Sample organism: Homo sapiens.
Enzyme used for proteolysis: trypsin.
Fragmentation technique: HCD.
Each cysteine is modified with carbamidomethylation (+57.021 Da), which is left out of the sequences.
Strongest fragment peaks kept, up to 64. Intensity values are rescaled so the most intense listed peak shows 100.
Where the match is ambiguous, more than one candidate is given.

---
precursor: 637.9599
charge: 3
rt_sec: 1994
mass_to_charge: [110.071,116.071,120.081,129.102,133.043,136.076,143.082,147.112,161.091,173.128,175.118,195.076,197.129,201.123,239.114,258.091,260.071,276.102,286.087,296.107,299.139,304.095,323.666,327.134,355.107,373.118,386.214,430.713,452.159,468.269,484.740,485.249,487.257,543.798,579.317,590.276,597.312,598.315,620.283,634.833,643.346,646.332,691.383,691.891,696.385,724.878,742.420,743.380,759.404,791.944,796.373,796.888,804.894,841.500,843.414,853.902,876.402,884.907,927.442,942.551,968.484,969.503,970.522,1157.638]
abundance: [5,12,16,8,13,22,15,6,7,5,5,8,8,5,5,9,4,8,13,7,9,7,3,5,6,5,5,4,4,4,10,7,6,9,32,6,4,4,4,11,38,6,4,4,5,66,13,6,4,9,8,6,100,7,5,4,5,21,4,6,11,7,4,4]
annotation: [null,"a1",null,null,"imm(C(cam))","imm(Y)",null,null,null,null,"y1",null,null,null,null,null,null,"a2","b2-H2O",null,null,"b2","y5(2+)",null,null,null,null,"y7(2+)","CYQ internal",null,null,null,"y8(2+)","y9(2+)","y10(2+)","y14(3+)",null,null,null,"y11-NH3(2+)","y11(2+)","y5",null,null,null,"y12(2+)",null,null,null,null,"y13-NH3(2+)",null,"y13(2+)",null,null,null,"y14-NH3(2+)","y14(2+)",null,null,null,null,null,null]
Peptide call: (+42.01)-TCCYQALLVDEERGR [confident, 99%]
Chemical formula: C78H126N24O28S2
Precursor mass error: -1.9 ppm
Source protein: Semaphorin-3B (SEMA3B, Q13214)
Taxon: Homo sapiens
Order not shown by the fragments: V9-D10, E11-G14